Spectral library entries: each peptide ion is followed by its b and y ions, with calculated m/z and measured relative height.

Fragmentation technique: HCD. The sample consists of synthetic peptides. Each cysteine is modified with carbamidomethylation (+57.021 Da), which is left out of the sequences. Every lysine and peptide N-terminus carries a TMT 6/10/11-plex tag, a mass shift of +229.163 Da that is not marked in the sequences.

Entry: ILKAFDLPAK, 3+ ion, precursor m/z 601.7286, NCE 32
272.686 ... 5 <y3 2+>
343.254 ... 6 <b1>
376.276 ... 6 <y1>
407.302 ... 6 <b3 2+>
442.820 ... 6 <b4 2+>
447.313 ... 3 <y2>
456.338 ... 3 <b2>
516.354 ... 10 <b5 2+>
544.366 ... 33 <y3>
573.868 ... 100 <b6 2+>
630.410 ... 31 <b7 2+>
657.450 ... 33 <y4>
674.424 ... 4 <y8 2+>
678.936 ... 2 <b8 2+>
714.455 ... 2 <b9 2+>
730.966 ... 12 <y9 2+>
772.477 ... 5 <y5>
919.545 ... 2 <y6>
990.582 ... 4 <y7>
1146.729 ... 3 <b6>
1259.813 ... 2 <b7>

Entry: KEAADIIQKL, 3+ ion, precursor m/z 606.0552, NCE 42
294.218 ... 2 <b1 2+>
358.739 ... 13 <b2 2+>
394.258 ... 8 <b3 2+>
429.776 ... 4 <b4 2+>
487.290 ... 100 <b5 2+>
489.360 ... 13 <y2>
543.832 ... 15 <b6 2+>
587.428 ... 2 <b1>
600.374 ... 12 <b7 2+>
617.418 ... 15 <y3>
664.403 ... 3 <b8 2+>
716.471 ... 2 <b2>
730.502 ... 9 <y4>
787.508 ... 1 <b3>
843.586 ... 5 <y5>
858.545 ... 1 <b4>
958.613 ... 2 <y6>
973.572 ... 14 <b5>
1029.651 ... 1 <y7>
1086.656 ... 4 <b6>
1100.688 ... 1 <y8>
1199.740 ... 2 <b7>
1327.799 ... 1 <b8>

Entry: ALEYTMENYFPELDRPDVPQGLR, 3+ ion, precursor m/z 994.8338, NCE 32
175.119 ... 21 <y1>
288.203 ... 2 <y2>
301.207 ... 20 <b1>
345.224 ... 2 <y3>
414.291 ... 13 <b2>
519.296 ... 63 <y9 2+>
543.334 ... 21 <b3>
570.336 ... 17 <y5>
633.352 ... 15 <y11 2+>
669.404 ... 85 <y6>
706.397 ... 11 <b4>
746.399 ... 12 <y13 2+>
807.445 ... 16 <b5>
819.934 ... 7 <y14 2+>
881.484 ... 16 <y8>
901.465 ... 4 <y15 2+>
938.485 ... 13 <b6>
958.487 ... 21 <y16 2+>
1023.008 ... 4 <y17 2+>
1037.585 ... 7 <y9>
1051.509 ... 9 <b15 2+>
1067.528 ... 17 <b7>
1088.528 ... 8 <y18 2+>
1139.052 ... 10 <y19 2+>
1157.549 ... 100 <b17 2+>
1181.571 ... 16 <b8>
1207.083 ... 11 <b18 2+>
1220.584 ... 23 <y20 2+>
1285.105 ... 16 <y21 2+>
1319.638 ... 6 <b20 2+>
1341.647 ... 17 <y22 2+>
1344.634 ... 14 <b9>
1348.149 ... 6 <b21 2+>
1404.691 ... 15 <b22 2+>
1491.703 ... 13 <b10>
1717.798 ... 3 <b12>
1945.909 ... 4 <b14>

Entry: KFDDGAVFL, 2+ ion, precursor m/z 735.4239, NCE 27
279.170 ... 14 <y2>
378.239 ... 1 <y3>
482.779 ... 35 <b4 2+>
511.290 ... 2 <b5 2+>
546.808 ... 29 <b6 2+>
587.428 ... 1 <b1>
596.342 ... 100 <b7 2+>
669.877 ... 60 <b8 2+>
1092.609 ... 3 <b6>
1191.677 ... 5 <b7>

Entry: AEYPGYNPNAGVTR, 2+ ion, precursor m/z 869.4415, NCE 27
175.119 ... 21 <y1>
276.167 ... 4 <y2>
301.207 ... 23 <b1>
430.250 ... 86 <b2>
432.257 ... 7 <y4>
503.294 ... 5 <y5>
573.289 ... 9 <y11 2+>
593.313 ... 100 <b3>
654.820 ... 6 <y12 2+>
690.366 ... 5 <b4>
714.389 ... 22 <y7>
747.387 ... 7 <b5>
828.432 ... 14 <y8>
910.451 ... 16 <b6>
991.496 ... 3 <y9>
1024.494 ... 27 <b7>
1048.517 ... 7 <y10>
1145.570 ... 88 <y11>
1235.589 ... 4 <b9>
1306.627 ... 4 <b10>
1308.633 ... 24 <y12>
1437.676 ... 10 <y13>
1563.764 ... 4 <b13>

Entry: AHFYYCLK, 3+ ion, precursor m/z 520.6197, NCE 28
219.637 ... 7 <b2 2+>
245.184 ... 2 <y2 2+>
293.171 ... 70 <b3 2+>
301.207 ... 4 <b1>
325.199 ... 20 <y3 2+>
374.703 ... 100 <b4 2+>
376.276 ... 83 <y1>
406.731 ... 20 <y4 2+>
438.266 ... 68 <b2>
456.234 ... 43 <b5 2+>
488.262 ... 3 <y5 2+>
489.360 ... 96 <y2>
536.250 ... 35 <b6 2+>
561.796 ... 2 <y6 2+>
585.335 ... 60 <b3>
592.792 ... 3 <b7 2+>
649.390 ... 94 <y3>
748.398 ... 36 <b4>
812.454 ... 56 <y4>
911.461 ... 11 <b5>
975.517 ... 6 <y5>
1071.492 ... 1 <b6>

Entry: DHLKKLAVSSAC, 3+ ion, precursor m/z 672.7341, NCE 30
179.048 ... 100 <y1>
250.086 ... 15 <y2>
337.118 ... 4 <y3>
345.197 ... 67 <b1>
482.256 ... 5 <b2>
655.432 ... 12 <b5 2+>
711.431 ... 8 <y9 2+>
711.974 ... 11 <b6 2+>
747.492 ... 20 <b7 2+>
797.026 ... 13 <b8 2+>
836.503 ... 27 <y11 2+>
840.542 ... 11 <b9 2+>
884.058 ... 14 <b10 2+>
919.577 ... 10 <b11 2+>